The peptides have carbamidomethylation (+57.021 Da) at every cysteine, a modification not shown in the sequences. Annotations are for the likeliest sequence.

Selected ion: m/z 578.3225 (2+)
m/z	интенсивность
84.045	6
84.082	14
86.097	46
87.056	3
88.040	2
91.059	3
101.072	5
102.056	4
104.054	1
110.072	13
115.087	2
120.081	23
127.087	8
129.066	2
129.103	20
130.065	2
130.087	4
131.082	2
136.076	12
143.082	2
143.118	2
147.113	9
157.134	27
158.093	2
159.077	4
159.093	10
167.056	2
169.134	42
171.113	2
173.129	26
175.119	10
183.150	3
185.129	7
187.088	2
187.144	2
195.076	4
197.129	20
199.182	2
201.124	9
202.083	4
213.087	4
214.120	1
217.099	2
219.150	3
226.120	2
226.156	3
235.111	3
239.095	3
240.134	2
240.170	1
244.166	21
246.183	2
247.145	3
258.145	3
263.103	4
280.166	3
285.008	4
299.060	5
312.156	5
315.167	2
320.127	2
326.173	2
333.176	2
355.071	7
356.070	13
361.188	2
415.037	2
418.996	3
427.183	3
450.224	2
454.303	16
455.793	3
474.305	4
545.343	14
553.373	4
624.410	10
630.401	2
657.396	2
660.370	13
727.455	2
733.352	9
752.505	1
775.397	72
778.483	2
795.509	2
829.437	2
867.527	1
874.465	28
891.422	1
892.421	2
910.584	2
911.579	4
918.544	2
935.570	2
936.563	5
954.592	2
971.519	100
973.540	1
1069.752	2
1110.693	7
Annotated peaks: 175.119 y1 +R, 474.305 y4 +SIV, 545.343 y5 +A, 660.370 y6 +D, 775.397 y7 +D, 874.465 y8 +V, 971.519 y9 +P, 185.129 b2 +AI, 158.093 y1-17, 157.134 a2, 131.082 int. AS-28, 159.077 int. AS, 169.134 int. PV-28, 173.129 int. SI-28, 197.129 int. PV, 201.124 int. SI, 312.156 int. PVD, 427.183 int. PVDD, 86.097 L/I immonium, 88.040 D immonium
Best hit: AIPVDDASIVR
Conf.: 0.99
Modified residues: none | Calculated monoisotopic mass: 1154.6295 Da | Precursor error: +0.8 ppm | Bond coverage: 7 of 10 | Neutral mass: 1154.630 Da | Residues the ladder does not order: A1-I2, S8-V10

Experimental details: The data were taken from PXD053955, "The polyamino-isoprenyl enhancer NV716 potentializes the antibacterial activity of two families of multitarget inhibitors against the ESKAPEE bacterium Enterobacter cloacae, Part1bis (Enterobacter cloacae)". The sample comes from Enterobacter cloacae. Sample details: strain: ATCC 23355; material: cell lysate; extract: streptavidin enrichment of click-labelled proteins. Digestion was done with trypsin. The experiment used Q Exactive Plus as its mass spectrometer. Fragments with a clear isotope pattern were recalculated as singly charged ions.